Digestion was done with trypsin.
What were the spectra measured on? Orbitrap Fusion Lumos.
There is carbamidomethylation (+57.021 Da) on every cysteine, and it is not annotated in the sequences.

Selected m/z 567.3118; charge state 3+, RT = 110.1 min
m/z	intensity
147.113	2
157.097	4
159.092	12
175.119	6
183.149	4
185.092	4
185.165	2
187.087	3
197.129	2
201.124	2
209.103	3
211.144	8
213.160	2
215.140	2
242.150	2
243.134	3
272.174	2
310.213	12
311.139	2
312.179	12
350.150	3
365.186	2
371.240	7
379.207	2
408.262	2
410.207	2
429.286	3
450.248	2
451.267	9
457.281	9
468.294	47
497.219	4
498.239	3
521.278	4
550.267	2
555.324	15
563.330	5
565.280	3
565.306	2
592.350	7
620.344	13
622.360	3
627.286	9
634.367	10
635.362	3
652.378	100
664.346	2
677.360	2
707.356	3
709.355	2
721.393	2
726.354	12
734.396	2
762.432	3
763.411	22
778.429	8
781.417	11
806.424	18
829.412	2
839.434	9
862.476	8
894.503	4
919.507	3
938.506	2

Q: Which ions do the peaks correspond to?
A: y1 (175.119), y3 (371.240), y4 (468.294), y5 (555.324), y6 (652.378), y7 (781.417), y8 (894.503), b2 (211.144), b3 (310.213), b4 (457.281), b5 (620.344), b6 (806.424), b7 (919.507), y4-NH3 (451.267), y6-H2O (634.367), y7-H2O (763.411), a2 (183.149), a4 (429.286), a5 (592.350), a6 (778.429), int. PS-CO (157.097), int. PS (185.092), int. LV-CO (185.165), int. PV (197.129), int. LV (213.160), int. LE-CO (215.140), int. LE (243.134), int. FY (311.139), int. YW (350.150), int. VFY (410.207), int. FYW (497.219), imm. W (159.092)

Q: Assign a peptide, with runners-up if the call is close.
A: PLVFYWLEPSPPVR
Chance of being right: 0.99

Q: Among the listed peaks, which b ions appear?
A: b2, b3, b4, b5, b6 and b7.

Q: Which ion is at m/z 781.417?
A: The peak at m/z 781.417 is y7: the last 7 residues (EPSPPVR), charge 1+.

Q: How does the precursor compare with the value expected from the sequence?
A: Error in ppm: +0.1 (calculated m/z 567.3117).

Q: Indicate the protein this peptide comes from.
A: GST N-terminal domain-containing protein (g.30810, A0A1B6FNF3, Cuerna arida), residues 12 to 25.